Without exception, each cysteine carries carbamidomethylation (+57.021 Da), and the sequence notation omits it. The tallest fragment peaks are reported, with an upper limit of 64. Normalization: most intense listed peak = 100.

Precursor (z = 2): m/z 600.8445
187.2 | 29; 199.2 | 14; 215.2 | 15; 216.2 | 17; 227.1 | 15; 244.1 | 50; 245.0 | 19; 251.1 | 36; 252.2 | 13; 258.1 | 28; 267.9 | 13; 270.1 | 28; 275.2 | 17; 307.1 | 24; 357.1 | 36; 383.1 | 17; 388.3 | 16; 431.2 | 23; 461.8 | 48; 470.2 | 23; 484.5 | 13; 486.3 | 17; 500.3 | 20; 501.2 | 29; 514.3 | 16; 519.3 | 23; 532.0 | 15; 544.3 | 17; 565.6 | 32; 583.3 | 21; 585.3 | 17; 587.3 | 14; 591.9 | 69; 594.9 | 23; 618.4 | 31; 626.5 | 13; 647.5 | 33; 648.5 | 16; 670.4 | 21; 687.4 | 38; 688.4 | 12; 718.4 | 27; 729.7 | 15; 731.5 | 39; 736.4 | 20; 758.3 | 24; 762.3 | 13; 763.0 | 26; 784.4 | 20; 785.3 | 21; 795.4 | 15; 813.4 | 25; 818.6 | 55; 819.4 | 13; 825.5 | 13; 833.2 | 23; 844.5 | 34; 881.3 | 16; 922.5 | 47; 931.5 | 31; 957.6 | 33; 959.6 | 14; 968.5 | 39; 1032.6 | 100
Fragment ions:
275.2 → y2 +QK
388.3 → y3 +I
501.2 → y4 +L
687.4 → y5 +W
818.6 → y6 +M
931.5 → y7 +L
1032.6 → y8 +T
270.1 → b3 +PAT
383.1 → b4 +L
514.3 → b5 +M
813.4 → b7 +WL
258.1 → y2-NH3
795.4 → b7-H2O
486.3 → a5
591.9 → parent-H2O 2+
688.4 → y5 isotope
819.4 → y6 isotope
Best hit: PATLMWLIQK
Match probability: 99%
Close rivals: nothing close
Mods: none; Monoisotopic mass: 1199.6737 Da; Error: +0.7 ppm; Intensity explained: 32%; Bonds covered: 7 of 9; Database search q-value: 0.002; Protein: Small subunit processome component 20 homolog (Utp20, Q5XG71); Location: 2619-2628; Taxon: Mus musculus; Observed mass: 1199.674 Da; Order not fixed by the main ion series: P1-A2, Q9-K10

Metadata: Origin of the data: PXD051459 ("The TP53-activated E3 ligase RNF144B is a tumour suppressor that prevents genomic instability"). The sample was prepared from Mus musculus. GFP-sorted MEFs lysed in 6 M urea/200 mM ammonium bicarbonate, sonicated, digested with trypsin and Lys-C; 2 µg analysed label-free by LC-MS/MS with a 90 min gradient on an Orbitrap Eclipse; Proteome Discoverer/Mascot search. Experimental condition: material: oncogene-expressing (E1A, HRas G12V) mouse embryonic fibroblasts; genotype: control shRNA (Renilla); medium: DMEM with 10% FBS. Cleavage enzyme: trypsin. Measured on Orbitrap Eclipse (HCD). MS2 resolution: low (0.5 m/z tolerance).